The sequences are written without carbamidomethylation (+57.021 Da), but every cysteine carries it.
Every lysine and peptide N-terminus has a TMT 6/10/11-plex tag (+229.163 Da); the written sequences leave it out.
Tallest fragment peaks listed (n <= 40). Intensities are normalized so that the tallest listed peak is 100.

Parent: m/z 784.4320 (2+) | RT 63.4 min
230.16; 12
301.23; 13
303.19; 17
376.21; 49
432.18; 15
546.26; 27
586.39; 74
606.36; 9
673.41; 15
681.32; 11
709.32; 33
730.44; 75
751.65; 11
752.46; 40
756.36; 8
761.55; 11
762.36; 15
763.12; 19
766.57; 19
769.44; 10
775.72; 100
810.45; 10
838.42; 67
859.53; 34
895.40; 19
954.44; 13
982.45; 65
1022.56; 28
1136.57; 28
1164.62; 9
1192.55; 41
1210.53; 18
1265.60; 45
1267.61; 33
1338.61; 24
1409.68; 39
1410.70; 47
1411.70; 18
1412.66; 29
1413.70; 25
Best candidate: AMNYEGSPIK, very strong, 99%
Mass error: +0.8 ppm; Matched intensity: 63%; Protein match: Nucleophosmin (NPM1, P06748); Location: 64-73; Species: Homo sapiens; Specificity: one end was not made by the enzyme; Stretches of unproven order: P8-I9
Identified fragments:
230.16; 12 unknown
301.23; 13 b1+
303.19; 17 unknown
376.21; 49 y1+
432.18; 15 b2+
546.26; 27 b3+
586.39; 74 y3+
606.36; 9 unknown
673.41; 15 y4+
681.32; 11 a4+
709.32; 33 b4+
730.44; 75 y5+
751.65; 11 unknown
752.46; 40 unknown
756.36; 8 unknown
761.55; 11 unknown
762.36; 15 unknown
763.12; 19 unknown
766.57; 19 unknown
769.44; 10 unknown
775.72; 100 precursor-H2O++
810.45; 10 unknown
838.42; 67 b5+
859.53; 34 y6+
895.40; 19 b6+
954.44; 13 a7+
982.45; 65 b7+
1022.56; 28 y7+
1136.57; 28 y8+
1164.62; 9 unknown
1192.55; 41 b9+
1210.53; 18 unknown
1265.60; 45 unknown
1267.61; 33 y9+
1338.61; 24 unknown
1409.68; 39 unknown
1410.70; 47 unknown
1411.70; 18 unknown
1412.66; 29 unknown
1413.70; 25 unknown

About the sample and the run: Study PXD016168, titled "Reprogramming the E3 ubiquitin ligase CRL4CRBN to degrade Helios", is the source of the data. Sample: Homo sapiens. Conditions of this sample: run type: fraction series; strain: Jurkat; material: cells; health: T-cell acute lymphoblastic leukemia cell line; time: 4 hours; tmt channels: vehicle (DMSO) x3, ALV1 1 µM, ALV2 1 µM; fraction: 1. The digestion used trypsin. The peptide ions were fragmented by CID; the mass spectrometer was Orbitrap Fusion Lumos. Low-resolution MS/MS; allow 0.5 m/z on fragment masses.